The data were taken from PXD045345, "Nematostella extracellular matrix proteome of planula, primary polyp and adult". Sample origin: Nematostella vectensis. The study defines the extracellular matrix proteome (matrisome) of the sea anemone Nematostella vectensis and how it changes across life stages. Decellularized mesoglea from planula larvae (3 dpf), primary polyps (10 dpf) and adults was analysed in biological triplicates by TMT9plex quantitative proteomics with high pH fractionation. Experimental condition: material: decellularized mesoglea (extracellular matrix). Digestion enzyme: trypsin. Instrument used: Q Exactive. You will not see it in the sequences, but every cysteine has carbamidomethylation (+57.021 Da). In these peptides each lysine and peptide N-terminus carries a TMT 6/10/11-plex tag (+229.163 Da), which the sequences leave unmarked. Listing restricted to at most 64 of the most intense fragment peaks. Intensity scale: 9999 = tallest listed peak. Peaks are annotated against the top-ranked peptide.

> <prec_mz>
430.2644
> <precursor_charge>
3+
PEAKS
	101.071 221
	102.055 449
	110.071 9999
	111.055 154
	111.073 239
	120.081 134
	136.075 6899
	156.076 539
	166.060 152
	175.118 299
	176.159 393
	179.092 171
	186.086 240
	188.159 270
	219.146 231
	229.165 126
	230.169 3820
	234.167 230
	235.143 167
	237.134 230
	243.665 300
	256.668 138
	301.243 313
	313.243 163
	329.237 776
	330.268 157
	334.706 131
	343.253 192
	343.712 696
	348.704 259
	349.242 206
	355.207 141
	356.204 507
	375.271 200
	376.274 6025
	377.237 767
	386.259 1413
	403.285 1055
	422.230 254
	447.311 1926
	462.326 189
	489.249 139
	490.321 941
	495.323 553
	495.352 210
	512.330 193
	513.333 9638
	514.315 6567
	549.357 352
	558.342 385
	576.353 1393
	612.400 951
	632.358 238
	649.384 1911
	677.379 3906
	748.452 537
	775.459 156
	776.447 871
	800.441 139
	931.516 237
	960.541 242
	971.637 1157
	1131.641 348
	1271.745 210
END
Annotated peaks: 376.274: y1 +K; 513.333: y2 +H; 612.400: y3 +V; 775.459: y4 +Y; 960.541: y6 +GQ; 329.237: b1 +V; 386.259: b2 +G; 514.315: b3 +Q; 677.379: b4 +Y; 776.447: b5 +V; 495.323: y2-H2O; 301.243: a1; 649.384: a4; 748.452: a5; 186.086: internal-GQ; 237.134: internal-VH; 101.071: imm. Q; 110.071: imm. H; 136.075: imm. Y; 230.169: cleaved tag; 111.073: imm. H 13C
Potential peptides:
  VGQYVHK (confident)
Modifications: only the fixed ones
Chemical formula: C54[13C]8H99N13[15N]2O14
Precursor mass error: +0.7 ppm
Bonds covered: 6 of 6
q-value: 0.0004
Species: Nematostella vectensis
Order taken from the database: none